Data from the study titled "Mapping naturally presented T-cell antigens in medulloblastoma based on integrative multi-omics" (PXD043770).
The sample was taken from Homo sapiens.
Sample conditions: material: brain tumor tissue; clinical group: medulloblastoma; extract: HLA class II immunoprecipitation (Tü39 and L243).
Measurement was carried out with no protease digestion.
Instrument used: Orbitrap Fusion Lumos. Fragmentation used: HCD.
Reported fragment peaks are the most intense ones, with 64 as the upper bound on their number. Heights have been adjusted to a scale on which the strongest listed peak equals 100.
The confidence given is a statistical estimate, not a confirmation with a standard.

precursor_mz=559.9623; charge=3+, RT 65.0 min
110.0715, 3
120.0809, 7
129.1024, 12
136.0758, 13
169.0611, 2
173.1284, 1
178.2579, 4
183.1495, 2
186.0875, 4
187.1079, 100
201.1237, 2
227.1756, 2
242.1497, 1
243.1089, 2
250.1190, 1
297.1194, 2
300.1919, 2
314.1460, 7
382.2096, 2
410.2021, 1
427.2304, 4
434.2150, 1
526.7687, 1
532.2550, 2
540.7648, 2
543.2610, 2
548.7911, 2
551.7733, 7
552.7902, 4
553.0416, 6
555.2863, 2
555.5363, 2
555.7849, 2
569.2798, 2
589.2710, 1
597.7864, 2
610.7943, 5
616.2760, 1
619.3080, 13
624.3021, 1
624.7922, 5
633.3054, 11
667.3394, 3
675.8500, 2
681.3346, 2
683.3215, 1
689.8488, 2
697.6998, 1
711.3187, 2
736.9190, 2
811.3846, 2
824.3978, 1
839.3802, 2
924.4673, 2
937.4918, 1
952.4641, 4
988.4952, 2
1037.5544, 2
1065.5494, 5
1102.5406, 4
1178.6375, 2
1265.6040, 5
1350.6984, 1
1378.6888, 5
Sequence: ANQLQNYRNYLLPA
Certainty: 99%
PTMs: none; Calculated mass: 1676.8635 Da; Mass error: +1.0 ppm; Explained intensity: 63%; Cleavages seen: 9 of 13; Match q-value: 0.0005; Taxon: Homo sapiens; Precursor neutral mass: 1676.865 Da; Stretches of unproven order: A1-N2, N6-R8, P13-A14
Fragment matches: 136.0758 -> immonium Y | 169.0611 -> b2-NH3+ | 186.0875 -> b2+ | 187.1079 -> y2+ | 227.1756 -> int. LL | 242.1497 -> int. QL | 243.1089 -> int. NQ | 297.1194 -> b3-NH3+ | 300.1919 -> y3+ | 314.1460 -> b3+ | 410.2021 -> b4-NH3+ | 427.2304 -> b4+ | 434.2150 -> int. NYR | 543.2610 -> b9-NH3++ | 551.7733 -> b9++ | 555.2863 -> b5+ | 624.3021 -> b10-H2O++ | 624.7922 -> b10-NH3++ | 633.3054 -> b10++ | 681.3346 -> b11-NH3++ | 689.8488 -> b11++ | 988.4952 -> b8+ | 1102.5406 -> b9+ | 1265.6040 -> b10+ | 1350.6984 -> a11+ | 1378.6888 -> b11+